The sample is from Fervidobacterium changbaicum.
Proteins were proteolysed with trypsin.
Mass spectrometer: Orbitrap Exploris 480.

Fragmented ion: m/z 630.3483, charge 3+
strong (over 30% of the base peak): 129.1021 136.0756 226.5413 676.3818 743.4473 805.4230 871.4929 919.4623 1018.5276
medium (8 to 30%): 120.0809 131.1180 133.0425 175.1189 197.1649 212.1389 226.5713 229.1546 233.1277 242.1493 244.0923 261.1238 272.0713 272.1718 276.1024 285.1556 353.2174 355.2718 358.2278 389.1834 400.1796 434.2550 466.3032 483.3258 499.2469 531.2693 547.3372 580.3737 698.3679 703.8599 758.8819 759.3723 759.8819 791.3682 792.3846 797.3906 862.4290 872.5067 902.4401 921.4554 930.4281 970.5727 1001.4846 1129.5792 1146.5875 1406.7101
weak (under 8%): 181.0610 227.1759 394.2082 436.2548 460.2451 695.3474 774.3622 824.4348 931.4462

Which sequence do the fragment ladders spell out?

The neutral mass is 1888.023 Da for the 3+ precursor at m/z 630.3483.

Reading the y ions from the C-terminus, with water plus a proton (19.018) as the start:
y(n) 434.2550: +415.2372 = a gap (residues unknown)
y(n) 547.3372: +113.0822 = L/I
y(n) 676.3818: +129.0446 = E
y(n) 805.4230: +129.0412 = E
y(n) 919.4623: +114.0393 = N
y(n) 1018.5276: +99.0653 = V
y(n) 1146.5875: +128.0599 = Q
y(n) 1406.7101: +260.1226 = a mass that would fit L/I + M(+15.99), or P + Y
Delta (MH+ - last y): 482.32 = a gap (residues unknown)

b fragments, read from the N-terminus, starting with one proton (1.007):
b(n) 355.2718: +354.2645 = a gap (residues unknown)
b(n) 483.3258: +128.0540 = Q
b(n) 580.3737: +97.0479 = P
b(n) 743.4473: +163.0736 = Y
b(n) 871.4929: +128.0456 = Q
b(n) 970.5727: +99.0798 = V

These singly charged ions give only part of the sequence: <354.2645>QPYQVNEEL<415.2372>. L stands for leucine or isoleucine, which have the same mass.

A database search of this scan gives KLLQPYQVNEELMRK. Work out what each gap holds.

- KLL: calculated 354.263, observed 354.2645
- MRK: calculated 415.237, observed 415.2372
Whole peptide: calculated 1888.024 Da, measured 1888.023.

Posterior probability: 99%
Ions assigned:
434.2550: y3
547.3372: y4
676.3818: y5
805.4230: y6
919.4623: y7
460.2451: y7^2
1018.5276: y8
1146.5875: y9
1406.7101: y11
703.8599: y11^2
824.4348: y13^2
355.2718: b3
483.3258: b4
580.3737: b5
743.4473: b6
871.4929: b7
436.2548: b7^2
970.5727: b8
129.1021: y1-H2O
394.2082: y6-H2O^2
902.4401: y7-NH3
1129.5792: y9-NH3
695.3474: y11-NH3^2
758.8819: y12-H2O^2
759.3723: y12-NH3^2
466.3032: b4-NH3
227.1759: internal LL
233.1277: internal PY-CO
242.1493: internal LQ
244.0923: internal NE
261.1238: internal PY
389.1834: internal QPY
136.0756: immonium Y